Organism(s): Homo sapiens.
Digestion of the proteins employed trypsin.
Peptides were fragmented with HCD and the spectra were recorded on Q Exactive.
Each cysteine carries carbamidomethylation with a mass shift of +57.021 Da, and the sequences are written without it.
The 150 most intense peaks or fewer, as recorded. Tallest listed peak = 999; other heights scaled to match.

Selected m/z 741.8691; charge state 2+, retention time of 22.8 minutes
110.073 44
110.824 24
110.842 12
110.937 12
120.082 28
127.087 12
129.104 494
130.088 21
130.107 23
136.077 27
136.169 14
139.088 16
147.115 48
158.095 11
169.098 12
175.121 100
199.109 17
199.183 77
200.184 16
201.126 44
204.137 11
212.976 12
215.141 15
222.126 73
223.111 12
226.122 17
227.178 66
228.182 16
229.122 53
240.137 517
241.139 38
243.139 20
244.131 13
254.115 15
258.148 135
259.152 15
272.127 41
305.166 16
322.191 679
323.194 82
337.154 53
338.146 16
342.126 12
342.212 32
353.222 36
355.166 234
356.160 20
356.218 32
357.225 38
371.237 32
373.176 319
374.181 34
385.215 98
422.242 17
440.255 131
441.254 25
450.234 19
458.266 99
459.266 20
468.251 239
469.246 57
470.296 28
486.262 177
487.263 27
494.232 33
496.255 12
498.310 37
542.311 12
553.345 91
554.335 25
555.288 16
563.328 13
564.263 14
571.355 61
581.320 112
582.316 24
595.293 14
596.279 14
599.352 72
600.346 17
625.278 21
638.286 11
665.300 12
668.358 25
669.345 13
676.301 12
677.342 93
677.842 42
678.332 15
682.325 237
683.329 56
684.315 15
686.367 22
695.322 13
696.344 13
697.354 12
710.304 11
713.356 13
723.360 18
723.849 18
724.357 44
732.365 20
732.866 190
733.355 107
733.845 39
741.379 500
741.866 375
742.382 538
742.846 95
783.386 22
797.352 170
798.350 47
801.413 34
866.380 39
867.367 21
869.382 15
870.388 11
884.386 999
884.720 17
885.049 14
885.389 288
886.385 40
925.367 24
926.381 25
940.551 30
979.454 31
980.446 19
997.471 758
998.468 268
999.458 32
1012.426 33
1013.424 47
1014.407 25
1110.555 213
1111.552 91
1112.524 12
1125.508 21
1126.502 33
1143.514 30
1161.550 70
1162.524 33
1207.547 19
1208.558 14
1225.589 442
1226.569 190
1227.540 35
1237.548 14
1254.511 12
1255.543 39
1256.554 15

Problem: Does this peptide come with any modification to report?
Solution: No, nothing to report.

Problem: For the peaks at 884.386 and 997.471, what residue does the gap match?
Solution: Here the gap is 113.085, a match for leucine or isoleucine (L/I) with its residue mass of 113.084.

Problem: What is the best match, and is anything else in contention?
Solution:
1. EKDIISDTSGDFR	0.99

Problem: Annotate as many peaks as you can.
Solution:
120.082 → immonium F
158.095 → y1-NH3
175.121 → y1
199.183 → int II-CO
201.126 → int IS
227.178 → int II
228.182 → int II 13C
229.122 → int DI
240.137 → b2-H2O
241.139 → b2-H2O 13C
244.131 → int KD
258.148 → b2
259.152 → b2 13C
305.166 → y2-NH3
322.191 → y2
323.194 → y2 13C
355.166 → b3-H2O
373.176 → b3
374.181 → b3 13C
458.266 → a4
459.266 → a4 13C
468.251 → b4-H2O
486.262 → b4
487.263 → b4 13C
571.355 → a5
599.352 → b5
665.300 → y6-NH3
677.342 → y12^2
677.842 → y12^2 13C
682.325 → y6
683.329 → y6 13C
732.866 → precursor-H2O^2
733.355 → precursor-NH3^2
741.866 → precursor^2
797.352 → y7
798.350 → y7 13C
801.413 → b7
866.380 → y8-H2O
867.367 → y8-NH3
884.386 → y8
885.389 → y8 13C
886.385 → y8 13C2
979.454 → y9-H2O
997.471 → y9
998.468 → y9 13C
1110.555 → y10
1111.552 → y10 13C
1161.550 → b11
1225.589 → y11

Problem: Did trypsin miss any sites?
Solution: The number of missed sites is 1: after K2.

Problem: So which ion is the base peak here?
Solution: For m/z 884.386, the assignment is y8: the last 8 residues (SDTSGDFR), charge 1+.

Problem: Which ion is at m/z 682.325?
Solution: Peak at m/z 682.325, assigned y6: the last 6 residues (TSGDFR), charge 1+.